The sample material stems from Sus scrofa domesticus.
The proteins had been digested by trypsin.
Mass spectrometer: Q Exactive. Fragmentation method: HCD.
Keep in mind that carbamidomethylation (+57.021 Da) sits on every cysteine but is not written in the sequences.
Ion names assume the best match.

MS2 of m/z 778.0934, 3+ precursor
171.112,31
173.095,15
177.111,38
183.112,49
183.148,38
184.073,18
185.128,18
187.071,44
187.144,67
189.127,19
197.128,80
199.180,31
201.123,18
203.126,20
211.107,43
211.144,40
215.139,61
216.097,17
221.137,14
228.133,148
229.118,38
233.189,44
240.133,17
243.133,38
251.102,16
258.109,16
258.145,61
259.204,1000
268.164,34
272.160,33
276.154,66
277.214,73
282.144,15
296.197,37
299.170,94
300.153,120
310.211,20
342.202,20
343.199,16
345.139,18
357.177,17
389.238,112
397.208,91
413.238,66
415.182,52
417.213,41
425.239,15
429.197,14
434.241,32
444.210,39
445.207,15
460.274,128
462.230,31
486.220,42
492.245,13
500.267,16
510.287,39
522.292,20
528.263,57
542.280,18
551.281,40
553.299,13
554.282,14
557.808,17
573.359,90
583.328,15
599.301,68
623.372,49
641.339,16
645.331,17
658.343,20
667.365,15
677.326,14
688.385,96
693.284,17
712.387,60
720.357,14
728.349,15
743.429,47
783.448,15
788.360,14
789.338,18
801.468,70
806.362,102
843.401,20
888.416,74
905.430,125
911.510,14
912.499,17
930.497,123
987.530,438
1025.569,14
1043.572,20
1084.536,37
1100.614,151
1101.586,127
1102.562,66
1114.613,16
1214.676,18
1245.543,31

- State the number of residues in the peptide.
  Residues: 21.

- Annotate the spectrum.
  - 276.154: y2 +EK
- 389.238: y3 +L
- 460.274: y4 +A
- 573.359: y5 +L
- 688.385: y6 +D
- 801.468: y7 +I
- 987.530: y9 +GE
- 1100.614: y10 +L
- 228.133: b2 +LN
- 299.170: b3 +A
- 462.230: b4 +Y
- 677.326: b6 +SQ
- 806.362: b7 +E
- 905.430: b8 +V
- 258.145: y2-H2O
- 912.499: y8-H2O
- 211.107: b2-NH3
- 282.144: b3-NH3
- 445.207: b4-NH3
- 788.360: b7-H2O
- 789.338: b7-NH3
- 434.241: a4
- 171.112: internal-LG
- 185.128: internal-LA
- 187.071: internal-GE
- 187.144: internal-LT-CO
- 197.128: internal-LT-H2O
- 201.123: internal-EV-CO
- 215.139: internal-LT
- 216.097: internal-SQ
- 229.118: internal-EV
- 243.133: internal-EI
- 251.102: internal-YS
- 258.109: internal-QE
- 300.153: internal-LGE
- 342.202: internal-EVL
- 345.139: internal-SQE
- 357.177: internal-QEV
- 413.238: internal-ILGE
- 415.182: internal-GEID
- 444.210: internal-SQEV

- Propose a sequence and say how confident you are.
  LNAYSQEVLTILGEIDLALEK - 99%

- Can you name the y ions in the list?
  y2, y3, y4, y5, y6, y7, y9 and y10.

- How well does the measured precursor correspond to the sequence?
  Computed m/z 778.0931, giving +0.4 ppm error.

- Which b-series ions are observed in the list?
  b2, b3, b4, b6, b7 and b8.